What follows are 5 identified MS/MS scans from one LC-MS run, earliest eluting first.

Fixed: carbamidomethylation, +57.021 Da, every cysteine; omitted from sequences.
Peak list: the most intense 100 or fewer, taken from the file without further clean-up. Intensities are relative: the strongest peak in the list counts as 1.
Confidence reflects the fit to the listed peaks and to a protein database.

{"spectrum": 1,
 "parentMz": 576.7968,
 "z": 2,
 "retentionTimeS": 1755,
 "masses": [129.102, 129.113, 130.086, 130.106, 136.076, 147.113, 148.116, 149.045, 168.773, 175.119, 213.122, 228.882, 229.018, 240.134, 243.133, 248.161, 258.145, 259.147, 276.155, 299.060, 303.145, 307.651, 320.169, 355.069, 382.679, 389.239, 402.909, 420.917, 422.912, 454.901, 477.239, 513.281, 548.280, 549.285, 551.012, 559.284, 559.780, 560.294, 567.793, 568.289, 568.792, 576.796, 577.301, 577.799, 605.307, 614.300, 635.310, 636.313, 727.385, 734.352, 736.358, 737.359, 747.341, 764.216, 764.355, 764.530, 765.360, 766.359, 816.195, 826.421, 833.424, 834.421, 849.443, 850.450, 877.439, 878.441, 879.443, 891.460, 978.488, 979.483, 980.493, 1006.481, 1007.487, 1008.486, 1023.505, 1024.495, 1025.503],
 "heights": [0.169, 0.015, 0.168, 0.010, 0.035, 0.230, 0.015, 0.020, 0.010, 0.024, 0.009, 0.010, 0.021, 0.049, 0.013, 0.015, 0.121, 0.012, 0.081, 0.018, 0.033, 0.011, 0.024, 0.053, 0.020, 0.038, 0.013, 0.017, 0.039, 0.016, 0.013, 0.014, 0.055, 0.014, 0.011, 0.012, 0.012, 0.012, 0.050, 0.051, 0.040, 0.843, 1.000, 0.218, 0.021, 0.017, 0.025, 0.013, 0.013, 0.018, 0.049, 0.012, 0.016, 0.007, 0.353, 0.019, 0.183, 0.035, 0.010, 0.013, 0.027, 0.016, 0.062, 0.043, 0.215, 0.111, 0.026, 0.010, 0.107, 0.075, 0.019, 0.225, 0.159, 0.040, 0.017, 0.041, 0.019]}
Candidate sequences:
1) YRVESELEK (99%)
Calculated monoisotopic mass: 1151.5823 Da
Taxon: Homo sapiens
Precursor neutral mass: 1151.579 Da
Labelled peaks: y1-H2O = 129.102; imm. R = 129.113; y1-NH3 = 130.086; y1-H2O M+1 = 130.106; imm. Y = 136.076; y1 = 147.113; y1 M+1 = 148.116; int EL = 243.133; y2-H2O = 258.145; y2-H2O M+1 = 259.147; y2 = 276.155; b2-NH3 = 303.145; b2 = 320.169; b6^2 = 382.679; y3 = 389.239; b4 = 548.280; b4 M+1 = 549.285; prec-H2O^2 = 567.793; prec-NH3^2 = 568.289; prec-NH3^2 M+1 = 568.792; prec^2 = 576.796; prec^2 M+1 = 577.301; prec^2 M+2 = 577.799; y5 = 605.307; b5 = 635.310; b5 M+1 = 636.313; y6 = 734.352; a6 = 736.358; a6 M+1 = 737.359; b6 = 764.355; b6 M+1 = 765.360; b6 M+2 = 766.359; y7 = 833.424; y7 M+1 = 834.421; a7 = 849.443; a7 M+1 = 850.450; b7 = 877.439; b7 M+1 = 878.441; b7 M+2 = 879.443; a8 = 978.488; a8 M+1 = 979.483; a8 M+2 = 980.493; b8 = 1006.481; b8 M+1 = 1007.487; b8 M+2 = 1008.486

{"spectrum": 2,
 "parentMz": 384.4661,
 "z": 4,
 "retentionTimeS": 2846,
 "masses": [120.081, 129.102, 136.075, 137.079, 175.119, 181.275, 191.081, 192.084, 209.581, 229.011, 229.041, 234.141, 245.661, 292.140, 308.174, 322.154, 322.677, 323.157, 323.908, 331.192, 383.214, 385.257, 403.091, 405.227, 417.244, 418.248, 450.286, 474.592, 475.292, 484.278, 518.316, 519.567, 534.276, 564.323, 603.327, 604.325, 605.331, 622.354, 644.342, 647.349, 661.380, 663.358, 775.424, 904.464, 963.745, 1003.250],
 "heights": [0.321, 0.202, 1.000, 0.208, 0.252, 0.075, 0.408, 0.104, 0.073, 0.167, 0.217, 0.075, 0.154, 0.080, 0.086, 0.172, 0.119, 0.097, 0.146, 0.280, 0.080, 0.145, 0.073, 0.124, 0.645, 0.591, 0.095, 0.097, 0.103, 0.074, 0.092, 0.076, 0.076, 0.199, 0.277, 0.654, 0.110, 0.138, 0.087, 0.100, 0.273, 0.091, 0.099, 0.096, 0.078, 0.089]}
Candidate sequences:
1) LPGHLLENPNFKR (99%)
Calculated monoisotopic mass: 1533.8416 Da
Taxon: Homo sapiens
Precursor neutral mass: 1533.835 Da
Labelled peaks: imm. F = 120.081; y1 = 175.119; int PGH = 292.140; int GHL = 308.174; y5-NH3^2 = 322.677; y5^2 = 331.192; b4 = 405.227; y3 = 450.286; y12^3 = 474.592; b5 = 518.316; b10-H2O^2 = 534.276; y4 = 564.323; y5-NH3 = 644.342; int PGHLLE = 647.349; y5 = 661.380; y6 = 775.424; y7 = 904.464

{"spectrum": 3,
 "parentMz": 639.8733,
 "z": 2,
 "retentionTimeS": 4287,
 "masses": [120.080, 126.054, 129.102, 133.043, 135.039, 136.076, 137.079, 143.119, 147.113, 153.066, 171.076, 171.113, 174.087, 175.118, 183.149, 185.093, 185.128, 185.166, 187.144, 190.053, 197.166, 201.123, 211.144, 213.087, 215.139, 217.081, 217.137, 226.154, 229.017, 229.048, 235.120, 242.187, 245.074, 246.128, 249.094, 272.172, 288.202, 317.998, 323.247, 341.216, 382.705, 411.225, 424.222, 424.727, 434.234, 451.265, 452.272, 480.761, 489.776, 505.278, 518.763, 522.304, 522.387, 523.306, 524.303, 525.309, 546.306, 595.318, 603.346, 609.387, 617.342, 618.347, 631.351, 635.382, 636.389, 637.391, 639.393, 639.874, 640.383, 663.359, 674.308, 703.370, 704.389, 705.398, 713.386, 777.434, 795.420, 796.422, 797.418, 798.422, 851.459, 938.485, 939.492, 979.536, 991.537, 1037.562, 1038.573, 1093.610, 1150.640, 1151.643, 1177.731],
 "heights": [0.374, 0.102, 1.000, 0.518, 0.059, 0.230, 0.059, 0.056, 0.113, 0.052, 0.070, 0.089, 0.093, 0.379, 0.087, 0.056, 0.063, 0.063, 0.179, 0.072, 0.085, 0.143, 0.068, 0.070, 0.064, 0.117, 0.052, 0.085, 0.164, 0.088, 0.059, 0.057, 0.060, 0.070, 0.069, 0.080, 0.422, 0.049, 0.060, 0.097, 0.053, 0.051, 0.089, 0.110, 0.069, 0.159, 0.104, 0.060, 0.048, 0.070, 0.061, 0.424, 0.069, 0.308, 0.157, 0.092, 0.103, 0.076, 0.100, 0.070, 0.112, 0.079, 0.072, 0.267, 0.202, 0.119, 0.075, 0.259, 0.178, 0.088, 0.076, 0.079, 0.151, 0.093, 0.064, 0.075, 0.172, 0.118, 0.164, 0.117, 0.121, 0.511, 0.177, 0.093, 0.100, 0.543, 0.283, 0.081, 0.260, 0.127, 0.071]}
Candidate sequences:
1) KLVSFTLSDLR (99%)
Calculated monoisotopic mass: 1277.7343 Da
Taxon: Homo sapiens
Precursor neutral mass: 1277.732 Da
Labelled peaks: imm. F = 120.080; y1 = 175.118; b2 = 242.187; y2 = 288.202; b3-H2O = 323.247; y5 = 603.346; prec-NH3^2 = 631.351; prec^2 = 639.874; y6 = 704.389; y6 M+1 = 705.398; y7 = 851.459; y8 = 938.485; y8 M+1 = 939.492; b9 = 991.537; y9 = 1037.562; y9 M+1 = 1038.573; y10 = 1150.640; y10 M+1 = 1151.643
Probable second peptide in the scan: NSKPVHTTILNPHIHLMGDESACIAYIR/5 at m/z 638.33, with y3 = 451.265; y4 = 522.304; y5 = 635.382; b6 = 663.359; y6 = 795.420

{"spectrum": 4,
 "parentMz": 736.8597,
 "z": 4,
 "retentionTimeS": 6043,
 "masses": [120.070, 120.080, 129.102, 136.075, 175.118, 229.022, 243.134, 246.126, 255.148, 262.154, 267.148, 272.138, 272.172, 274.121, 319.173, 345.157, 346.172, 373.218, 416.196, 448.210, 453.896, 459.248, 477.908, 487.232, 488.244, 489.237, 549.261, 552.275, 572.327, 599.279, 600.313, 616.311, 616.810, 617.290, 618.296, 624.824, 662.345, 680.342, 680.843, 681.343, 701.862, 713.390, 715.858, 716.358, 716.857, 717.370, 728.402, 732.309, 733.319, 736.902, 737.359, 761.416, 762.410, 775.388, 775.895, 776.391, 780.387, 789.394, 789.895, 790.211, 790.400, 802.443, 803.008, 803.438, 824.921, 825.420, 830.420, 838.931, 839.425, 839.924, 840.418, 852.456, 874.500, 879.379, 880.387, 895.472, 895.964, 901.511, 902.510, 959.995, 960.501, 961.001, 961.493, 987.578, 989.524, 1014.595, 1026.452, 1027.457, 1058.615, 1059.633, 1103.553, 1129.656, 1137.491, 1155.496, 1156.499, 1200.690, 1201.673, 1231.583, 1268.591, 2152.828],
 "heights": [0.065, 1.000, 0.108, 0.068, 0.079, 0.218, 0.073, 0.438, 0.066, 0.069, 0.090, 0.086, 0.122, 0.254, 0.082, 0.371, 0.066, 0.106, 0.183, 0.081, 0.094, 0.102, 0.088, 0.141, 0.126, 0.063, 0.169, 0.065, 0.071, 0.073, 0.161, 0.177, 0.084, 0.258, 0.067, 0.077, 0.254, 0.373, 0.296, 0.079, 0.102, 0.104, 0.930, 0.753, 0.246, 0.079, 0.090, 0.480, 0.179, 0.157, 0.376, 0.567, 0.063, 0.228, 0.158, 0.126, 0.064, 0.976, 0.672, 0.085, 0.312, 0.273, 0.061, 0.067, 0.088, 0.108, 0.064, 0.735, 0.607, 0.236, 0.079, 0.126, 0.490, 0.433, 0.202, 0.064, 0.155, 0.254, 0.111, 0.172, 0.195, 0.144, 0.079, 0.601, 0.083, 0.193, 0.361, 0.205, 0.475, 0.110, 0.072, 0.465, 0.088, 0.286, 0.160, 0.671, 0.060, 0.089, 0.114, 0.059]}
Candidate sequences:
1) RDPQELLHNQQAFVIEFFDEDTPR (99%)
Calculated monoisotopic mass: 2943.4151 Da
Taxon: Homo sapiens
Precursor neutral mass: 2943.410 Da
Labelled peaks: imm. F = 120.080; y1 = 175.118; int EL = 243.134; y2-NH3 = 255.148; b2 = 272.138; y2 = 272.172; y3 = 373.218; b11^3 = 453.896; y4 = 488.244; b9^2 = 552.275; y5-H2O = 599.279; b10^2 = 616.311; b10^2 M+1 = 616.810; y5 = 617.290; y5 M+1 = 618.296; b11^2 = 680.342; b11^2 M+1 = 680.843; b11^2 M+2 = 681.343; b12^2 = 715.858; b12^2 M+1 = 716.358; b12^2 M+2 = 716.857; y6 = 732.309; y6 M+1 = 733.319; b13-H2O^2 = 780.387; b13^2 = 789.394; b13^2 M+1 = 789.895; b13^2 M+2 = 790.400; b14-NH3^2 = 830.420; b14^2 = 838.931; b14^2 M+1 = 839.425; b14^2 M+2 = 839.924; b7 = 852.456; y7 = 879.379; y7 M+1 = 880.387; b15^2 = 895.472; b16^2 = 959.995; b16^2 M+1 = 960.501; b16^2 M+2 = 961.001; b8 = 989.524; y8 = 1026.452; y8 M+1 = 1027.457; b9 = 1103.553; y9-H2O = 1137.491; y9 = 1155.496; y9 M+1 = 1156.499; y10 = 1268.591
Probable second peptide in the scan: CLAAALIVLTESGR/2 at m/z 737.41, with b2 = 274.121; y3 = 319.173; b3 = 345.157; b4 = 416.196; b5 = 487.232; y5 = 549.261; b6 = 600.313; y6 = 662.345; y7 = 761.416; y8 = 874.500; y9 = 987.578; y10 = 1058.615; y11 = 1129.656; y12 = 1200.690

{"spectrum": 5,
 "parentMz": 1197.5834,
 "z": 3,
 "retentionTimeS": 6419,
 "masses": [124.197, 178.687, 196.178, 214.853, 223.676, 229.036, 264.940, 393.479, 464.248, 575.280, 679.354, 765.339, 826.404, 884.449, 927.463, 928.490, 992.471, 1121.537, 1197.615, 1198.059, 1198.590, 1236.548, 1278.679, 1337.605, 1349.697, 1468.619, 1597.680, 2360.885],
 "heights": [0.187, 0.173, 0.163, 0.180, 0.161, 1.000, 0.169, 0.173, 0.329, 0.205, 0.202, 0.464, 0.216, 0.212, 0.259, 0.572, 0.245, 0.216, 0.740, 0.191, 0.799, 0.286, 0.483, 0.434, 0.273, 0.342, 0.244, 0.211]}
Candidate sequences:
1) KEVLEEISPGQLSLEDLLEMTDEQVCETVEK (90%)
Calculated monoisotopic mass: 3589.7267 Da
Taxon: Homo sapiens
Precursor neutral mass: 3589.728 Da
Labelled peaks: y6 = 765.339; b16^2 = 884.449; b8 = 928.490; y8 = 992.471; y10 = 1236.548; y11 = 1337.605; y12 = 1468.619; y13 = 1597.680

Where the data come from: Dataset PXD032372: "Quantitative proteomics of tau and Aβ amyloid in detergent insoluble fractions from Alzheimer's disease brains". Taxonomy: Homo sapiens. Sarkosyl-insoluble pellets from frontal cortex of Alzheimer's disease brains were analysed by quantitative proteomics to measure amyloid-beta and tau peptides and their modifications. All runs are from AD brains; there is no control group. Experimental condition: material: frontal cortex; clinical group: Alzheimer's disease. The digesting enzyme was trypsin. These are HCD spectra acquired on Orbitrap Eclipse.